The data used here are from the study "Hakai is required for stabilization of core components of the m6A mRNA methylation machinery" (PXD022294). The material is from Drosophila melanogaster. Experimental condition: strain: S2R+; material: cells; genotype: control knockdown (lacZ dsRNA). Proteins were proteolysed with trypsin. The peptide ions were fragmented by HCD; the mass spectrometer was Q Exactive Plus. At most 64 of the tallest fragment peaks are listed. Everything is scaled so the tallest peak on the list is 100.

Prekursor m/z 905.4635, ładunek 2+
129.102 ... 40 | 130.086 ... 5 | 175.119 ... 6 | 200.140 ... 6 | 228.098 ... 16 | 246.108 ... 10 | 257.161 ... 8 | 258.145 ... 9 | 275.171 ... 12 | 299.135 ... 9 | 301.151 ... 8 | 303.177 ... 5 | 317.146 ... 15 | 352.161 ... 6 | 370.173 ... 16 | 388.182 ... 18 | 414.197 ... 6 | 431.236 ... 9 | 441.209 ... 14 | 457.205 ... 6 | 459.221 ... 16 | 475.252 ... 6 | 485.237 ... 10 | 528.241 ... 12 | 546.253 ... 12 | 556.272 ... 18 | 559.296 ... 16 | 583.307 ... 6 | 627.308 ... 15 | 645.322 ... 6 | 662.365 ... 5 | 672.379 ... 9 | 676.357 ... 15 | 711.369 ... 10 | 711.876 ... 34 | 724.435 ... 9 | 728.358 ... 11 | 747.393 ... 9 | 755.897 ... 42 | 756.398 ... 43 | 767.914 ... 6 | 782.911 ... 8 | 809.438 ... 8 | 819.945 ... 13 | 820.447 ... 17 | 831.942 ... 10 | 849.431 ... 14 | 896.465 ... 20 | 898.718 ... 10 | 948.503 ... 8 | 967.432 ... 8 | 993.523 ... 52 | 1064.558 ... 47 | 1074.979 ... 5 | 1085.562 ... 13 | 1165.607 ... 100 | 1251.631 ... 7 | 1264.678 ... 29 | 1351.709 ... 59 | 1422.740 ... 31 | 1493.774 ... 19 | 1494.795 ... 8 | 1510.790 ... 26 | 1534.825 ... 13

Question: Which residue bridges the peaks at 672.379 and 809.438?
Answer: The difference is 137.059, which corresponds to histidine (H), residue mass 137.059.

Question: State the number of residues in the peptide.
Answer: Residues: 18.

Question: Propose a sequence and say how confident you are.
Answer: SSAAAASVTASPHLQQQR
Conf.: 0.98

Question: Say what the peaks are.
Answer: 175.119 -> y1, 228.098 -> b3-H2O, 246.108 -> b3, 258.145 -> int. ASV, 299.135 -> b4-H2O, 301.151 -> int. SAAA, 303.177 -> y2, 317.146 -> b4, 370.173 -> b5-H2O, 388.182 -> b5, 431.236 -> y3, 441.209 -> b6-H2O, 459.221 -> b6, 528.241 -> b7-H2O, 546.253 -> b7, 559.296 -> y4, 583.307 -> y10 2+, 627.308 -> b8-H2O, 645.322 -> b8, 672.379 -> y5, 676.357 -> y12 2+, 711.876 -> y13 2+, 728.358 -> b9-H2O, 747.393 -> y14 2+, 782.911 -> y15 2+, 809.438 -> y6, 896.465 -> precursor-H2O 2+, 993.523 -> y8, 1064.558 -> y9, 1165.607 -> y10, 1251.631 -> b14, 1264.678 -> y11, 1351.709 -> y12, 1422.740 -> y13, 1493.774 -> y14

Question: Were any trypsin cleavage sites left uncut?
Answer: No missed sites.

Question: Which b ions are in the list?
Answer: b3, b4, b5, b6, b7, b8 and b14.